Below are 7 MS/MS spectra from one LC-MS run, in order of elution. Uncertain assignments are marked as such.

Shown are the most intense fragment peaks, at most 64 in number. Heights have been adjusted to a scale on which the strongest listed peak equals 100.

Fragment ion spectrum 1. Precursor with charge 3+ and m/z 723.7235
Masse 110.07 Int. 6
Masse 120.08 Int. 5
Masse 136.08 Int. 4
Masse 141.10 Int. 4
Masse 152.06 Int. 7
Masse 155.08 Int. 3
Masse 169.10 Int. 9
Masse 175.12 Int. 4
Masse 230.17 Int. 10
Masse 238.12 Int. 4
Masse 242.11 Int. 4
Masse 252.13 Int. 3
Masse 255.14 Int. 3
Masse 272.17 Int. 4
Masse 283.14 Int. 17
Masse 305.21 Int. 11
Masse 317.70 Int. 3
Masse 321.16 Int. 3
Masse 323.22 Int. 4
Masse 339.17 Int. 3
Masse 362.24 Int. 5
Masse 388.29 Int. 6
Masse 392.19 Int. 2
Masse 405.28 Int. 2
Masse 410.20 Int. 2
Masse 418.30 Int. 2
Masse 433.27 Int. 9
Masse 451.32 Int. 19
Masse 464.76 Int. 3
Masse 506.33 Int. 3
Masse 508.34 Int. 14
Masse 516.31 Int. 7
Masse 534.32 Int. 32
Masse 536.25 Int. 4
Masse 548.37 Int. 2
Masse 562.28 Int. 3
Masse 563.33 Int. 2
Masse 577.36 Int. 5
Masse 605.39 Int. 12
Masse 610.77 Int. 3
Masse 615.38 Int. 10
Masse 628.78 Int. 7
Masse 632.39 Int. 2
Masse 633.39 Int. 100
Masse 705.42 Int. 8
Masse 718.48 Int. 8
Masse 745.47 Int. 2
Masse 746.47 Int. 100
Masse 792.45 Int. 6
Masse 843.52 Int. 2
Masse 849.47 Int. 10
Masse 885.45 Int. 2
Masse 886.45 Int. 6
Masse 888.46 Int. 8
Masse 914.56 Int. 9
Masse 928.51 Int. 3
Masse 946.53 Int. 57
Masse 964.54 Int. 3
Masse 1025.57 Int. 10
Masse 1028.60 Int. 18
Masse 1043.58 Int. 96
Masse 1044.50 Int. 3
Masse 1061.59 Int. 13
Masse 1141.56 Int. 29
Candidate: [TMTpro]-GATVLPANPPGSAGS[Phospho]GK[TMTpro] (confidence 98%)
Modified residues: a TMTpro tag on the N-terminus, phosphorylation on S15 and a TMTpro tag on K17
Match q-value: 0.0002
From protein: Oxysterol-binding protein 1 (Osbp, Q3B7Z2)
Protein's organism: Mus musculus
Measured neutral mass: 2168.149 Da
Assignments: 141.10 [internal PA-28], 155.08 [internal PG], 169.10 [internal PA], 242.11 [internal PGS], 252.13 [internal PPG], 283.14 [internal PAN], 305.21 [intact tag], 317.70 [y(4)-98(2+)], 339.17 [internal PPGS], 362.24 [b(1)], 405.28 [a(2)], 410.20 [internal PPGSA], 433.27 [b(2)], 451.32 [y(1)], 506.33 [a(3)], 508.34 [y(2)], 516.31 [b(3)-18], 534.32 [b(3)], 562.28 [y(9)-18(2+)], 577.36 [y(3)-98], 605.39 [a(4)], 615.38 [b(4)-18], 633.39 [b(4)], 705.42 [y(5)-98], 718.48 [a(5)], 746.47 [b(5)], 792.45 [y(6)-98], 843.52 [b(6)], 849.47 [y(7)-98], 914.56 [b(7)], 946.53 [y(8)-98], 1028.60 [b(8)], 1043.58 [y(9)-98], 1044.50 [y(8)], 1141.56 [y(9)]

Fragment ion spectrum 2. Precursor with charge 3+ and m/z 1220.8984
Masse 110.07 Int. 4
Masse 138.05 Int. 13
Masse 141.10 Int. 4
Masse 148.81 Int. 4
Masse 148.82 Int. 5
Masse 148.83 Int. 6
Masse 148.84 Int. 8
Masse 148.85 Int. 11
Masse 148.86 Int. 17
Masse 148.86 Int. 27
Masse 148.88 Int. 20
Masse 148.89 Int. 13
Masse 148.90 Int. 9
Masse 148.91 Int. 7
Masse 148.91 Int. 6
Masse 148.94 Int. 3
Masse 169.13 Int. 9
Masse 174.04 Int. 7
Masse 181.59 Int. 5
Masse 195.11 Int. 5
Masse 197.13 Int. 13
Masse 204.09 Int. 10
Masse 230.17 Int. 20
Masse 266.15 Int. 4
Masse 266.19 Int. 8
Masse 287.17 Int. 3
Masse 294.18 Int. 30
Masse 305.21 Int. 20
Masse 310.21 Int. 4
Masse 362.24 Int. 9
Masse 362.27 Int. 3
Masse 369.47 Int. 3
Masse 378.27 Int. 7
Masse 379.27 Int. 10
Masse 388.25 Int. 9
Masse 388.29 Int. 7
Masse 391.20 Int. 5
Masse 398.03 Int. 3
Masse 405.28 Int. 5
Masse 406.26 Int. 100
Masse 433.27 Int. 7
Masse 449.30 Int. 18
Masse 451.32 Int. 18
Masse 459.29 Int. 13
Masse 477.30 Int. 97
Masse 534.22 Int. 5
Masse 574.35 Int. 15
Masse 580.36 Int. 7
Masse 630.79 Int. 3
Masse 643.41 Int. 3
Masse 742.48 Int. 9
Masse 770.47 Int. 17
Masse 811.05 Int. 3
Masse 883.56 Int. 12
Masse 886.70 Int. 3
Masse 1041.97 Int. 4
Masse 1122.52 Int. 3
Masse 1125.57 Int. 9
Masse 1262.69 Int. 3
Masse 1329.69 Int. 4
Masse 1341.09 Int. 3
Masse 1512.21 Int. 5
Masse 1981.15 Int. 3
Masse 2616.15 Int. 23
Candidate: [TMTpro]-TAPPVLPT[Phospho]GYDSEEEEESRPM[Oxidation]SYDEK[TMTpro] (confidence 15%); else [TMTpro]-TAPPVLPTGYDSEEEEESRPM[Oxidation]S[Phospho]YDEK[TMTpro] (confidence 15%); else [TMTpro]-TAPPVLPTGYDSEEEEESRPM[Oxidation]SY[Phospho]DEK[TMTpro] (confidence 15%); else [TMTpro]-TAPPVLPTGYDS[Phospho]EEEEESRPM[Oxidation]SYDEK[TMTpro] (confidence 15%)
The site of the modification is ambiguous.
Measured neutral mass: 3659.673 Da
Assignments (top candidate): 169.13 [internal PV-28], 195.11 [internal PP], 197.13 [internal PV], 266.15 [internal APP], 294.18 [internal PPV], 305.21 [intact tag], 310.21 [internal PVL], 378.27 [a(1)], 406.26 [b(1)], 449.30 [a(2)], 451.32 [y(1)], 459.29 [b(2)-18], 477.30 [b(2)], 574.35 [b(3)], 580.36 [y(2)], 742.48 [a(5)], 770.47 [b(5)], 883.56 [b(6)], 1125.57 [y(7)-64]

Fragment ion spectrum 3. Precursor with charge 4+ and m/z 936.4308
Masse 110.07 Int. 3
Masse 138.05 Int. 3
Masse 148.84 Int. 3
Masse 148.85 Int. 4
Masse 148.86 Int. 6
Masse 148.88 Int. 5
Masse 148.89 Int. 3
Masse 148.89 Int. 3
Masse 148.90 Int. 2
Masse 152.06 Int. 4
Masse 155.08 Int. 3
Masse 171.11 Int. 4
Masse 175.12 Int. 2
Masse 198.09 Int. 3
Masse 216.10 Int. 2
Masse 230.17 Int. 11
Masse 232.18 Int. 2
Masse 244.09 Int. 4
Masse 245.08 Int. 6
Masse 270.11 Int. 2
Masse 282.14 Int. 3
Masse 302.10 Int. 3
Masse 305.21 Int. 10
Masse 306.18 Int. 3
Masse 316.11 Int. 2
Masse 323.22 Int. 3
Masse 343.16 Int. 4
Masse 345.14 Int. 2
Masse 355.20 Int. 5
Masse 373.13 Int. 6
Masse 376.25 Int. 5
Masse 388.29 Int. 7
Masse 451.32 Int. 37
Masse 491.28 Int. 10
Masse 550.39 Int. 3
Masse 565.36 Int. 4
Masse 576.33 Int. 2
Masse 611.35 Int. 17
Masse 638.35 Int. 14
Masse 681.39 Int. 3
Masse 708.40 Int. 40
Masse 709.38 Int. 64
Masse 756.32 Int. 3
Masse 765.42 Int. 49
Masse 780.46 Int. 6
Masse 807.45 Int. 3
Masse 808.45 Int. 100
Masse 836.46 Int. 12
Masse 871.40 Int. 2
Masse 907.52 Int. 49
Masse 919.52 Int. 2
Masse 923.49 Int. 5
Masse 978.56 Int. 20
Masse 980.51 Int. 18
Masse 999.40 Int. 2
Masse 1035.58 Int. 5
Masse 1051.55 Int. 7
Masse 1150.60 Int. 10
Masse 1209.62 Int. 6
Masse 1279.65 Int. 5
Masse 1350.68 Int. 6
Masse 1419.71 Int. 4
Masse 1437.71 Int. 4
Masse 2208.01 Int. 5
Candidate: [TMTpro]-ADFAVVAGDEASPTTGGS[Phospho]SGENEGTAGSAGPC[Carbamidomethyl]K[TMTpro] (confidence 25%); else [TMTpro]-ADFAVVAGDEASPTTGGSS[Phospho]GENEGTAGSAGPC[Carbamidomethyl]K[TMTpro] (confidence 25%); else [TMTpro]-ADFAVVAGDEASPT[Phospho]TGGSSGENEGTAGSAGPC[Carbamidomethyl]K[TMTpro] (confidence 20%); else [TMTpro]-ADFAVVAGDEASPTT[Phospho]GGSSGENEGTAGSAGPC[Carbamidomethyl]K[TMTpro] (confidence 15%)
The site of the modification is ambiguous.
From protein: DNA ligase 3 (Lig3, P97386)
Protein's organism: Mus musculus
Measured neutral mass: 3741.694 Da
Assignments (top candidate): 155.08 [internal GP], 171.11 [internal AV], 198.09 [internal TGG-18], 216.10 [internal TGG], 244.09 [internal EN], 245.08 [internal DE], 302.10 [internal GDE], 305.21 [intact tag], 306.18 [y(2)(2+)], 316.11 [internal DEA], 343.16 [internal VAGD], 373.13 [internal ENE], 376.25 [b(1)], 451.32 [y(1)], 491.28 [b(2)], 611.35 [y(2)], 638.35 [b(3)], 681.39 [a(4)], 708.40 [y(3)], 709.38 [b(4)], 765.42 [y(4)], 780.46 [a(5)], 808.45 [b(5)], 836.46 [y(5)], 907.52 [b(6)], 923.49 [y(6)], 978.56 [b(7)], 980.51 [y(7)], 1035.58 [b(8)], 1051.55 [y(8)], 1150.60 [b(9)], 1209.62 [y(10)], 1279.65 [b(10)], 1350.68 [b(11)], 1419.71 [b(12)-18], 1437.71 [b(12)], 2208.01 [y(21)-98]

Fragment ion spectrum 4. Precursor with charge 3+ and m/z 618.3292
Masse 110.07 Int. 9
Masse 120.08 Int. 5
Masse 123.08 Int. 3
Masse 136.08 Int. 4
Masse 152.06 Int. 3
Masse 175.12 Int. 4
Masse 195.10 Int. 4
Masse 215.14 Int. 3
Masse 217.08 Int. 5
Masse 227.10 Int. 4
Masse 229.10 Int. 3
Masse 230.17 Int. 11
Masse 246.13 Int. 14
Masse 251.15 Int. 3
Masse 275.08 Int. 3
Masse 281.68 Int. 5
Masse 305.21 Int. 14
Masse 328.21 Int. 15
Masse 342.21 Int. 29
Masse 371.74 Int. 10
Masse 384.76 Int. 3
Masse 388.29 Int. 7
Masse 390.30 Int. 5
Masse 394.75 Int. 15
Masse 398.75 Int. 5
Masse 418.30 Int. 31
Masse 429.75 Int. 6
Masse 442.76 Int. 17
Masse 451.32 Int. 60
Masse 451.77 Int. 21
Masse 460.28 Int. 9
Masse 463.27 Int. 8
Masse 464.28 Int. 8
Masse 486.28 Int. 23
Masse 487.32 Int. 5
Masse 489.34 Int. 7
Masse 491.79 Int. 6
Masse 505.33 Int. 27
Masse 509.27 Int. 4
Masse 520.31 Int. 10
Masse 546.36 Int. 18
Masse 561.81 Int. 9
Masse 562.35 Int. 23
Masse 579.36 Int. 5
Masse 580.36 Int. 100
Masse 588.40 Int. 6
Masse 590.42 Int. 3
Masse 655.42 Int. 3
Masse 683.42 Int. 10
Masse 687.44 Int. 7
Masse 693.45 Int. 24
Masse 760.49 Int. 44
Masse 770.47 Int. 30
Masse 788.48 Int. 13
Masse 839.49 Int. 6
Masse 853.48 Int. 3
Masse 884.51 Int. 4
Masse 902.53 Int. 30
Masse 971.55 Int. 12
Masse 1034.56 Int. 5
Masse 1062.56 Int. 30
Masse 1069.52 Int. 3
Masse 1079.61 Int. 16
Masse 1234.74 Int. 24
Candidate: [TMTpro]-LSLS[Phospho]TNC[Carbamidomethyl]IEK[TMTpro] (confidence 80%); else [TMTpro]-LSLST[Phospho]NC[Carbamidomethyl]IEK[TMTpro] (confidence 15%)
The site of the modification is ambiguous.
From protein: Dynein axonemal light chain 1 (Dnal1, Q05A62)
Protein's organism: Mus musculus
Measured neutral mass: 1851.966 Da
Assignments (top candidate): 275.08 [internal NC[Carbamidomethyl]], 281.68 [y(2)-18(2+)], 305.21 [intact tag], 390.30 [a(1)], 418.30 [b(1)], 451.32 [y(1)], 487.32 [b(2)-18], 505.33 [b(2)], 562.35 [y(2)-18], 580.36 [y(2)], 590.42 [a(3)], 687.44 [b(4)-98], 693.45 [y(3)], 788.48 [b(5)-98], 853.48 [y(4)], 902.53 [b(6)-98], 1062.56 [b(7)-98]

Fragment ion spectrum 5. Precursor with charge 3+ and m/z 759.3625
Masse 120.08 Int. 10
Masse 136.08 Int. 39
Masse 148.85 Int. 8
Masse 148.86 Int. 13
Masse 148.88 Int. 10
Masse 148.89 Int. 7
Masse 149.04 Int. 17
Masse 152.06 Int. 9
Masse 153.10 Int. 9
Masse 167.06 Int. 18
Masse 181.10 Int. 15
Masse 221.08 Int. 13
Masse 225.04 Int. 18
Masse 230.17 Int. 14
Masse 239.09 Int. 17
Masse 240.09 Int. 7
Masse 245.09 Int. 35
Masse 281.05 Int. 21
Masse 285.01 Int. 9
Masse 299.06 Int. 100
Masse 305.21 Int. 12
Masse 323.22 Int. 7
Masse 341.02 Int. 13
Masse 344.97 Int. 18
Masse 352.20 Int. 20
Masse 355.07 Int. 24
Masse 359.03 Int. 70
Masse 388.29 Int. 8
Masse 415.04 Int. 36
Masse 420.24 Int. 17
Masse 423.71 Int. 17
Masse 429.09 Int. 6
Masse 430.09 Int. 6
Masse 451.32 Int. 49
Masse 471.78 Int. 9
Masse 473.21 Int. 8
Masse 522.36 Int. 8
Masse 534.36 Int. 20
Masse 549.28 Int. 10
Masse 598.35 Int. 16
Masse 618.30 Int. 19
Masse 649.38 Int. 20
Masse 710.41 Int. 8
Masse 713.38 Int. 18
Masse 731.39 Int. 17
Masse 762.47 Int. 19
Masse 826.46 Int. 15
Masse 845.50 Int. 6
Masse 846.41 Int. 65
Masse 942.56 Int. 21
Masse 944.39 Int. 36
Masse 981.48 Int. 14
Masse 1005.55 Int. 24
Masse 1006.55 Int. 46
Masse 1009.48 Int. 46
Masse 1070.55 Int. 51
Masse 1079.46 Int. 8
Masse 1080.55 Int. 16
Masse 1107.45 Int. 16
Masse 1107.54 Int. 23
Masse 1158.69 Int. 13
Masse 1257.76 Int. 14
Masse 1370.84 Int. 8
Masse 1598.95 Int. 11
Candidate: [TMTpro]-DES[Phospho]IDYVPM[Oxidation]LDM[Oxidation]K[TMTpro] (confidence 99%)
Modified residues: a TMTpro tag on the N-terminus, phosphorylation on S3, oxidation on M9, oxidation on M12 and a TMTpro tag on K13
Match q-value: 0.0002
From protein: Platelet-derived growth factor receptor beta (Pdgfrb, P05622)
Protein's organism: Mus musculus
Measured neutral mass: 2275.066 Da
Assignments: 136.08 [imm. Y], 305.21 [intact tag], 420.24 [b(1)], 451.32 [y(1)], 473.21 [internal PM[Oxidation]LD], 534.36 [y(2)-64], 549.28 [b(2)], 598.35 [y(2)], 618.30 [b(3)-98], 649.38 [y(3)-64], 713.38 [y(3)], 731.39 [b(4)-98], 762.47 [y(4)-64], 826.46 [y(4)], 846.41 [b(5)-98], 944.39 [b(5)], 1006.55 [y(6)-64], 1009.48 [b(6)-98], 1070.55 [y(6)], 1079.46 [a(6)], 1107.45 [b(6)]

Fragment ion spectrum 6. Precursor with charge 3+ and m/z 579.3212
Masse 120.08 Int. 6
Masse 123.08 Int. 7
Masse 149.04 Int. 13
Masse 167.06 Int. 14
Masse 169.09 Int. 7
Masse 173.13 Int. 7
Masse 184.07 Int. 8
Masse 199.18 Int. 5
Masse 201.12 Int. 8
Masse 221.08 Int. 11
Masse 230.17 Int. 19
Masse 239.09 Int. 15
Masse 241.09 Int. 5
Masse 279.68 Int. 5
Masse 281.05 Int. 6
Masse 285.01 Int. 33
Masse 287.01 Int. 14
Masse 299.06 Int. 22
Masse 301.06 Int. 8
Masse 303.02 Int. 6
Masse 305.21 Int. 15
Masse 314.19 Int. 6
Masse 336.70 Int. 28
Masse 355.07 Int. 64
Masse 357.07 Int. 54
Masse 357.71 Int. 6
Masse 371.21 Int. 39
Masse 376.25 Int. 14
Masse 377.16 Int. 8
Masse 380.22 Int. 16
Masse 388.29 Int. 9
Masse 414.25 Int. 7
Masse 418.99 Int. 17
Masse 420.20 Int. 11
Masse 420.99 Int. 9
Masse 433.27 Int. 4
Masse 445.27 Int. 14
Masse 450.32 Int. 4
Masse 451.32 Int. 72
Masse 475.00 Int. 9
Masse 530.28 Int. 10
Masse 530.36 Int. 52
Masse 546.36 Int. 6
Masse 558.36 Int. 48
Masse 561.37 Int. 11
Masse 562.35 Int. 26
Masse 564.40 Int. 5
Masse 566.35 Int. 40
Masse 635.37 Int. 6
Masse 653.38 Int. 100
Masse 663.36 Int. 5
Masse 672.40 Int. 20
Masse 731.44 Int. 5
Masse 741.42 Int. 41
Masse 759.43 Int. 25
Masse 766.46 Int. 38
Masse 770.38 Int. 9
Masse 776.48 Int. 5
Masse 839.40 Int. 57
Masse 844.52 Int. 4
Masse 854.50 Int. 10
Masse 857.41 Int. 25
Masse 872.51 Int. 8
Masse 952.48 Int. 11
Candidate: [TMTpro]-AS[Phospho]INSLLSDK[TMTpro] (confidence 99%)
Modified residues: a TMTpro tag on the N-terminus, phosphorylation on S2 and a TMTpro tag on K10
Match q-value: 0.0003
From protein: Copper-transporting ATPase 1 (Atp7a, Q64430)
Protein's organism: Mus musculus
Measured neutral mass: 1734.942 Da
Assignments: 173.13 [internal SL-28], 201.12 [internal SL], 305.21 [intact tag], 376.25 [b(1)], 445.27 [b(2)-98], 451.32 [y(1)], 558.36 [b(3)-98], 566.35 [y(2)], 635.37 [y(3)-18], 653.38 [y(3)], 672.40 [b(4)-98], 759.43 [b(5)-98], 766.46 [y(4)], 770.38 [b(4)], 839.40 [b(5)-18], 857.41 [b(5)], 872.51 [b(6)-98], 952.48 [b(6)-18]

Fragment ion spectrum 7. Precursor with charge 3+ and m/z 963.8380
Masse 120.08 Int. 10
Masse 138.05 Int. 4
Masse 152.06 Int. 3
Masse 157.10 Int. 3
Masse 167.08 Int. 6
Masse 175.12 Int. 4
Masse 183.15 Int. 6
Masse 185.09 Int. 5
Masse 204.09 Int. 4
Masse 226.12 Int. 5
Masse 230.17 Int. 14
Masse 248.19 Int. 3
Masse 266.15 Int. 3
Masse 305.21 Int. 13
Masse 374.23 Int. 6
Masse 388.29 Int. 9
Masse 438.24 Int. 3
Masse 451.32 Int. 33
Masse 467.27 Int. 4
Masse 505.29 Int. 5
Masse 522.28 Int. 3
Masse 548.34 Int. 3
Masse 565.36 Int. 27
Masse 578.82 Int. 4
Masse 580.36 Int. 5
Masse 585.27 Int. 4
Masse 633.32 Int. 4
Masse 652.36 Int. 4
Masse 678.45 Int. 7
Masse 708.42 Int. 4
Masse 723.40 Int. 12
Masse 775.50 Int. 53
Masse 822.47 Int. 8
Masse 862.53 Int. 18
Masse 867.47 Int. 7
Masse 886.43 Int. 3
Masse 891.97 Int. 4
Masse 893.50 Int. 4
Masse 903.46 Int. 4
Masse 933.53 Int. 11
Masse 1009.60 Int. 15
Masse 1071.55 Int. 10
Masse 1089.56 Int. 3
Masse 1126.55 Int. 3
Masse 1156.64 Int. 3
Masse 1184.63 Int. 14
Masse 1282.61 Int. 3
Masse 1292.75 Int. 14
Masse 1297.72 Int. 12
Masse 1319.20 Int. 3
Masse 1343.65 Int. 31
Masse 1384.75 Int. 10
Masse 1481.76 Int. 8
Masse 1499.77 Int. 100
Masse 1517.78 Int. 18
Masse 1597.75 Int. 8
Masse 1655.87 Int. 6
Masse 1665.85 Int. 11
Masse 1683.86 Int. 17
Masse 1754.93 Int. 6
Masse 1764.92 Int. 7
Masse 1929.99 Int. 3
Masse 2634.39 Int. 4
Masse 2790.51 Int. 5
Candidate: [TMTpro]-S[Phospho]GSDRNPAILSDPSVFSPLNK[TMTpro] (confidence 70%); else [TMTpro]-SGS[Phospho]DRNPAILSDPSVFSPLNK[TMTpro] (confidence 30%)
The site of the modification is ambiguous.
From protein: Histone-lysine N-methyltransferase 2A (Kmt2a, P55200)
Protein's organism: Mus musculus
Measured neutral mass: 2888.492 Da
Assignments (top candidate): 120.08 [imm. F], 157.10 [internal PS-28], 167.08 [internal PS-18], 185.09 [internal PS], 305.21 [intact tag], 451.32 [y(1)], 548.34 [y(2)-17], 565.36 [y(2)], 585.27 [b(8)(2+)], 633.32 [b(4)-98], 678.45 [y(3)], 775.50 [y(4)], 862.53 [y(5)], 891.97 [b(15)-98(2+)], 903.46 [b(6)-98], 1009.60 [y(6)], 1071.55 [b(8)-98], 1184.63 [b(9)-98], 1282.61 [b(9)], 1292.75 [y(9)], 1297.72 [b(10)-98], 1384.75 [b(11)-98], 1499.77 [b(12)-98], 1597.75 [b(12)], 1683.86 [b(14)-98], 1929.99 [b(16)-98]

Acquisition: Taxon: Mus musculus. Experimental condition: material: chondrocytes; extract: phosphopeptide enriched (Fe-NTA); fraction: 03. Proteins were cut into peptides with trypsin. Instrument = Orbitrap Fusion Lumos.